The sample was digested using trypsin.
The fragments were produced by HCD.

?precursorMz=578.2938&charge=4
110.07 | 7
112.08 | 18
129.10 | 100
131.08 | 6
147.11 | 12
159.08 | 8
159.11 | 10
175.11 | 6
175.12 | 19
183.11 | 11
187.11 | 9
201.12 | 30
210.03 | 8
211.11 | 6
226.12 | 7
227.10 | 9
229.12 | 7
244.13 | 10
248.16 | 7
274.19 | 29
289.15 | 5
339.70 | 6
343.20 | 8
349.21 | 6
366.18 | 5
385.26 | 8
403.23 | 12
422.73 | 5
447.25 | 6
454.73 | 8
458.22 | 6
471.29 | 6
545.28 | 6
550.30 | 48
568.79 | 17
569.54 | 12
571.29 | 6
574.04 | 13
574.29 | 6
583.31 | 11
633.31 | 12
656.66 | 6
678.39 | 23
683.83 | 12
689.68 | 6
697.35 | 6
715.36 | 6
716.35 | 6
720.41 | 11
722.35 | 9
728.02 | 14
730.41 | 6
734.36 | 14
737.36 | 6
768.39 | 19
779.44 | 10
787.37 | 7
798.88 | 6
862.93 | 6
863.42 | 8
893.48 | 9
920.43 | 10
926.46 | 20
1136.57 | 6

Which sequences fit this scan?
KDVKDKETTENENTKFEVR 0.99

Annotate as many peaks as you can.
{"175.12": "y1", "201.12": "EV-CO internal", "211.11": "EV-H2O internal", "226.12": "b2-H2O", "227.10": "b2-NH3", "229.12": "EV internal", "244.13": "b2", "274.19": "y2", "339.70": "y5 2+", "343.20": "b3", "403.23": "y3", "447.25": "y7 2+", "458.22": "DVKD internal", "471.29": "b4", "550.30": "y4", "568.79": "y9 2+", "574.04": "p-NH3 4+", "574.29": "p-NH3 4+ iso1", "633.31": "y10 2+", "656.66": "y16 3+", "678.39": "y5", "683.83": "y11 2+", "689.68": "y17 3+", "728.02": "y18 3+", "734.36": "y12 2+", "779.44": "y6", "798.88": "y13 2+", "862.93": "y14 2+", "893.48": "y7", "920.43": "y15 2+", "1136.57": "y9"}

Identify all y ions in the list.
y1, y2, y3, y4, y5, y6, y7, y9, y10, y11, y12, y13, y14, y15, y16, y17 and y18.

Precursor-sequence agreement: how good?
Referenced to the computed m/z of 578.2948, the error is -1.7 ppm.